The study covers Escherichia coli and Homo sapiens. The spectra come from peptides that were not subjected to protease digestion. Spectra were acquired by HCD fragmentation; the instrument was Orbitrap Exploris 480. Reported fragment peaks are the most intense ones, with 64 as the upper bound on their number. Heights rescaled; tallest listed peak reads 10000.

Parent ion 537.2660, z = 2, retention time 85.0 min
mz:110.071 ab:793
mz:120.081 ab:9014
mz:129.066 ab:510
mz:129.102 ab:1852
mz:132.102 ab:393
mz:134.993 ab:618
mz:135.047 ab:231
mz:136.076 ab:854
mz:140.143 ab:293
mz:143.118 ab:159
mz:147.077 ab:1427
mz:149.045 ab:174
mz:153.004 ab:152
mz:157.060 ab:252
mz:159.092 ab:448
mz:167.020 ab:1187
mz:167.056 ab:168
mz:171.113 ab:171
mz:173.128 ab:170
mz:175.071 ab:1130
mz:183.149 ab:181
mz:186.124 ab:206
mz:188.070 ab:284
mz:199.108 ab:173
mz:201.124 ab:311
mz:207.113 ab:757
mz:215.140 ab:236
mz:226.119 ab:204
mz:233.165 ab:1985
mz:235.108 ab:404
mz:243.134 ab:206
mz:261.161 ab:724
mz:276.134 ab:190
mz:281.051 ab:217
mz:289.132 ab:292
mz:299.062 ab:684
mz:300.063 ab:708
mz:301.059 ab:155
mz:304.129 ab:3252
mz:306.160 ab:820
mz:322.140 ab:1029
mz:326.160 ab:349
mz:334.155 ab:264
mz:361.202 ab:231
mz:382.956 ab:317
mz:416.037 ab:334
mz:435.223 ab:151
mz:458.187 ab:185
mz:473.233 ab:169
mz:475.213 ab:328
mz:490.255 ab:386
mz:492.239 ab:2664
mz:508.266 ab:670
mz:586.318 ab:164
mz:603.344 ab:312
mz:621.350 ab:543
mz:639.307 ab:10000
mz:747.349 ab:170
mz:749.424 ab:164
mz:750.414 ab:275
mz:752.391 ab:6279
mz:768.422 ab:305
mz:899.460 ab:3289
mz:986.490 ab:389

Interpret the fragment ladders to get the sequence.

The uncharged mass of the precursor at m/z 537.2660 (2+) is 1072.517 Da.

y-ion ladder, read starting at the C-terminus, from H2O plus a proton (19.018):
y2 306.160: +287.142 = possibly M + R, or T + W (order not shown)
y3 492.239: +186.079 = W
y4 639.307: +147.068 = F
y5 752.391: +113.084 = L/I
y6 899.460: +147.069 = F
y7 986.490: +87.030 = S
Final y -> MH+: 87.03 = S

b-ion ladder, read starting at the N-terminus, from a single proton (1.007):
b2 175.071: +174.064 = possibly A + C, or S + S (order not shown)
b3 322.140: +147.069 = F
b4 435.223: +113.083 = L/I

Putting the steps together: SSFLFW[gap 287.142]. This is not a full sequence. L = Leu or Ile.

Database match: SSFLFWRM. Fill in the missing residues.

RM accounts for the 287.142 gap (calc. 287.142).
Peptide mass: 1072.516 Da (calculated).

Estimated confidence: secure
Peak assignments: y2+ +RM = 306.160, y3+ +W = 492.239, y4+ +F = 639.307, y5+ +L = 752.391, y6+ +F = 899.460, y7+ +S = 986.490, b2+ +SS = 175.071, b3+ +F = 322.140, b4+ +L = 435.223, y2-NH3+ = 289.132, y3-NH3+ = 475.213, b2-H2O+ = 157.060, b3-H2O+ = 304.129, a2+ = 147.077, int. SF-CO = 207.113, int. FL-CO = 233.165, int. SF = 235.108, int. FL = 261.161, int. FW = 334.155, int. FWR = 490.255, int. LFWR = 603.344, F immonium = 120.081, W immonium = 159.092